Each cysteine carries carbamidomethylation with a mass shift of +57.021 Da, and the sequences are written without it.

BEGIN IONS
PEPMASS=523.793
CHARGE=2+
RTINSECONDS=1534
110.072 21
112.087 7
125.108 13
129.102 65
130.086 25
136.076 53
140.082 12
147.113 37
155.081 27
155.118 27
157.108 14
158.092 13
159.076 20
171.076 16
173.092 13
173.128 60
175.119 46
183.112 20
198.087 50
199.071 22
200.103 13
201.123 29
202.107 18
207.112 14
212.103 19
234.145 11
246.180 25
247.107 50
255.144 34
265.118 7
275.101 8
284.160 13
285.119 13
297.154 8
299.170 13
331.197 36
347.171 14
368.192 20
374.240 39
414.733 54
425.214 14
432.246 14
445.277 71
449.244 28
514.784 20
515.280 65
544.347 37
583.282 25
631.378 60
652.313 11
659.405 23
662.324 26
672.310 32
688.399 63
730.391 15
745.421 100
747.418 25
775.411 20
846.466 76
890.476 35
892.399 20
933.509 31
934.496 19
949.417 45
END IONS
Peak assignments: [(147.11, "y_1 +K"), (246.18, "y_2 +V"), (374.24, "y_4 +GA"), (445.28, "y_5 +A"), (544.35, "y_6 +V"), (631.38, "y_7 +S"), (688.40, "y_8 +G"), (745.42, "y_9 +G"), (846.47, "y_10 +T"), (933.51, "y_11 +S"), (201.12, "b_2 +LS"), (129.10, "y_1-H2O"), (130.09, "y_1-NH3"), (414.73, "y_10-H2O^2"), (183.11, "b_2-H2O"), (284.16, "b_3-H2O"), (173.13, "a_2"), (514.78, "parent-H2O^2"), (515.28, "parent-NH3^2"), (159.08, "TG internal"), (200.10, "AGA internal"), (299.17, "VAGA internal")]
Top hit: LSTGGSVAGAVK - 99%
Molecular formula: C44H79N13O16
Theoretical neutral mass: 1045.5768 Da
Intensity explained: 50%
Cleavages seen: 10 of 11
Species: Homo sapiens
Order taken from the database: G9-A10

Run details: Organism: Homo sapiens. The fragments were produced by HCD.